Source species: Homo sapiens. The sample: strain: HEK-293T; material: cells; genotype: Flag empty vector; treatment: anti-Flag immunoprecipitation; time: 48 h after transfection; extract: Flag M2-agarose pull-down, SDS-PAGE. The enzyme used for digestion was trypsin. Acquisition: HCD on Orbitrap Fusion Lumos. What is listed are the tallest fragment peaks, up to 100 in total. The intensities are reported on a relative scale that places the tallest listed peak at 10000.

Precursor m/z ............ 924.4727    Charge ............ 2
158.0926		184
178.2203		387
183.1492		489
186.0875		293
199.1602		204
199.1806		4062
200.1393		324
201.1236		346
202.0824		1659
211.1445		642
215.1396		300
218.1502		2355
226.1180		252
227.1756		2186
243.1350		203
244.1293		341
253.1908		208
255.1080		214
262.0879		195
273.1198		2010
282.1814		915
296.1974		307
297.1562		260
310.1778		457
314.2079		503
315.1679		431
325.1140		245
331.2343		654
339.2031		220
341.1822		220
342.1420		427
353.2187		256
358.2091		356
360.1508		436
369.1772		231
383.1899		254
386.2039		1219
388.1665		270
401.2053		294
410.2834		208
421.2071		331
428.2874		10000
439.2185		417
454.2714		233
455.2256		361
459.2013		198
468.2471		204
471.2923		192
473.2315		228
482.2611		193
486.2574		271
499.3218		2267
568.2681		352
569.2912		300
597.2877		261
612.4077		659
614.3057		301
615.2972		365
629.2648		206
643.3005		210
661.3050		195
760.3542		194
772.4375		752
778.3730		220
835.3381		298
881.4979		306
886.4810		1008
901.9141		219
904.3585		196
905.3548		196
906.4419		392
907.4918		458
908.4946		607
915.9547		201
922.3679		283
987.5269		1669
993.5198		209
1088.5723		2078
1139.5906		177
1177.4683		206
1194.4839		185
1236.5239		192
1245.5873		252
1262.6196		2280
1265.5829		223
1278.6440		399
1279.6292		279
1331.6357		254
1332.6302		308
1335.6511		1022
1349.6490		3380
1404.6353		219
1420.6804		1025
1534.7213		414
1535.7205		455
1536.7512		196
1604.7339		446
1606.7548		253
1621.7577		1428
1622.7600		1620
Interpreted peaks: y2 218.1502, y3 331.2343, y4 428.2874, y5 499.3218, y6 612.4077, y7 772.4375, y8 886.4810, y9 987.5269, y10 1088.5723, y11 1262.6196, y12 1349.6490, y14 1534.7213, y15 1621.7577, b2 227.1756, b3 314.2079, b7 760.3542, b11 1236.5239, y2-H2O 200.1393, y2-NH3 201.1236, y11-NH3 1245.5873, y12-H2O 1331.6357, y12-NH3 1332.6302, y15-NH3 1604.7339, b3-H2O 296.1974, b5-NH3 482.2611, b6-NH3 569.2912, a2 199.1806, precursor-NH3^2 915.9547, int. NA-CO 158.0926, int. PL-CO 183.1492, int. NA 186.0875, int. SN 202.0824, int. PL 211.1445, int. SNA-H2O 255.1080, int. SNA 273.1198, int. LAP 282.1814, int. ISN-H2O 297.1562, int. ISN 315.1679, int. APLA 353.2187, int. SNAS 360.1508, int. ISNA 386.2039, int. NC[Carbamidomethyl]L 388.1665, int. NC[Carbamidomethyl]LA 459.2013, y14 iso1 1535.7205, y15 iso1 1622.7600
Interpretation: IISNASC[Propionamide]TTNC[Carbamidomethyl]LAPLAK, probability 90%
Calculated mass: 1846.9281 Da; Precursor error: +1.5 ppm; From protein: Glyceraldehyde-3-phosphate dehydrogenase (GAPDH, P04406); Protein positions: 146-162; Species: Homo sapiens; Order not fixed by the main ion series: N4-A5, A16-K17